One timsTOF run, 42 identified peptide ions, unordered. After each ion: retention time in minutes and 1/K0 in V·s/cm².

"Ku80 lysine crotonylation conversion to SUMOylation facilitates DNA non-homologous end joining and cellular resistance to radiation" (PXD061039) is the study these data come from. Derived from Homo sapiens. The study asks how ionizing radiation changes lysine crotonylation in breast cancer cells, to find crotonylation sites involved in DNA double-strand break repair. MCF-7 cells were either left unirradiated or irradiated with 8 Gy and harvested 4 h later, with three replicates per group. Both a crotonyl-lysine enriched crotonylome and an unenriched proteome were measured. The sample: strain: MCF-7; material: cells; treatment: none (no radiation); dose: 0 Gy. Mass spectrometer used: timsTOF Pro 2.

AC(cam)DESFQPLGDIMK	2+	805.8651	53.7	1.065
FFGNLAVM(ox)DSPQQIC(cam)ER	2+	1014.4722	47.6	1.171
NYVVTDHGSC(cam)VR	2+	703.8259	7.3	1.016
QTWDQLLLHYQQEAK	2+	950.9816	52.9	1.211
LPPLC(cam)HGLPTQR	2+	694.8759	22.3	1.001
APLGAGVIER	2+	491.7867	21.3	0.839
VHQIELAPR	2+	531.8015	9.7	0.873
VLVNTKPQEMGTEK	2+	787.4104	11.0	1.062
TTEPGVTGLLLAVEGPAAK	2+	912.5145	70.9	1.146
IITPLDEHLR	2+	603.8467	29.2	0.946
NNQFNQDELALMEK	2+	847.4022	41.4	1.086
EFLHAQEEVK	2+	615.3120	11.8	0.957
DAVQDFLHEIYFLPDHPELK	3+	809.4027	81.9	1.008
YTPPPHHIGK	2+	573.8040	1.6	0.899
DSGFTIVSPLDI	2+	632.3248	84.3	0.920
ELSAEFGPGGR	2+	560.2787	20.2	0.883
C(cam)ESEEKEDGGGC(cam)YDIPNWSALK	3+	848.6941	44.5	0.950
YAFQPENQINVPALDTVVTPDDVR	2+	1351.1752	73.3	1.344
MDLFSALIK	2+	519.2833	71.3	0.857
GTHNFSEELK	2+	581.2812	7.7	0.932
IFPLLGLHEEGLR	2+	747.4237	56.5	1.079
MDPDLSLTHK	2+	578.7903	17.0	0.911
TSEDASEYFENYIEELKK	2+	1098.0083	64.0	1.242
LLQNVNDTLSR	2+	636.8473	24.3	0.951
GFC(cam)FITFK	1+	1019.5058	55.4	1.209
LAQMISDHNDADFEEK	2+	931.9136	23.6	1.158
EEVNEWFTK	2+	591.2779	32.6	0.913
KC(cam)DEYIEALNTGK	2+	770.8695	19.3	1.019
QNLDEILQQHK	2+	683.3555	23.6	0.994
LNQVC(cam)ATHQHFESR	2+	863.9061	6.2	1.106
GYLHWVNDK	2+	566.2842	20.1	0.903
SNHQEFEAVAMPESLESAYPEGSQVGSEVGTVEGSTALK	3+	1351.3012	64.3	1.178
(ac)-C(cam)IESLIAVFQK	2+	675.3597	87.7	1.008
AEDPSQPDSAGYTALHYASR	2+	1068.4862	26.2	1.210
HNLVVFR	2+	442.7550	14.4	0.806
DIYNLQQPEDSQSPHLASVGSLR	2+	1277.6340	46.8	1.309
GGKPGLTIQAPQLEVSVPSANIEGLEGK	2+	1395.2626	64.6	1.348
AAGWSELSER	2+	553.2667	20.3	0.887
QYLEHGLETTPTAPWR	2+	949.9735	37.1	1.154
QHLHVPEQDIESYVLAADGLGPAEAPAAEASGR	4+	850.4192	62.4	0.869
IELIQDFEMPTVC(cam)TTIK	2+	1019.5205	75.5	1.200
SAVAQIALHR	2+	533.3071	12.8	0.879